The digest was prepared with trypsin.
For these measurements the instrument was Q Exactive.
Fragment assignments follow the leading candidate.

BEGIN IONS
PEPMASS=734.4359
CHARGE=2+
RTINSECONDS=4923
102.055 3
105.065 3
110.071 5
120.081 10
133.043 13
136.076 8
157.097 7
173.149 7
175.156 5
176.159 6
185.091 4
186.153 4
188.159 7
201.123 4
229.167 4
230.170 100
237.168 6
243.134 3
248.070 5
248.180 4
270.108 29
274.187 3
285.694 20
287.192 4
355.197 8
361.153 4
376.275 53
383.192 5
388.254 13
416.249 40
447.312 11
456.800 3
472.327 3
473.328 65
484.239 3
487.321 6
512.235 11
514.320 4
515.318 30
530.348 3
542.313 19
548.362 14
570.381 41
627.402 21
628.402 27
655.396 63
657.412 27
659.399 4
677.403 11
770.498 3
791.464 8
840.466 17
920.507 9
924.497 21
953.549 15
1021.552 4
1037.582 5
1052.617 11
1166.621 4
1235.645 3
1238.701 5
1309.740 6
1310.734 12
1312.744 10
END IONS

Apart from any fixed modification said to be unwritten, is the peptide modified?
Yes, it has a TMT 6/10/11-plex tag on the N-terminus and a TMT 6/10/11-plex tag on K8.

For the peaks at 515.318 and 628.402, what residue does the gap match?
Gap 113.084: leucine or isoleucine (L/I), residue mass 113.084.

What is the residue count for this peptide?
Residue count: 8.

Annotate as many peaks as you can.
376.275 is y1, 447.312 is y2, 548.362 is y3, 677.403 is y4, 840.466 is y5, 953.549 is y6, 1052.617 is y7, 416.249 is b1, 515.318 is b2, 628.402 is b3, 791.464 is b4, 920.507 is b5, 1021.552 is b6, 530.348 is y3-H2O, 659.399 is y4-H2O, 388.254 is a1, 487.321 is a2, 102.055 is imm. E, 136.076 is imm. Y, 230.170 is intact tag

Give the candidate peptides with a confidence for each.
1. (+229.16)-WVLYETAK(+229.16): 0.99

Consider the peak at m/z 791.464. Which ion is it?
The peak at m/z 791.464 belongs to b4, i.e. the first 4 residues (WVLY), charge 1+.

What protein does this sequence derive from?
Ovarian and testicular apolipoprotein N (ApoN, Q68RU0), residues 164 to 171.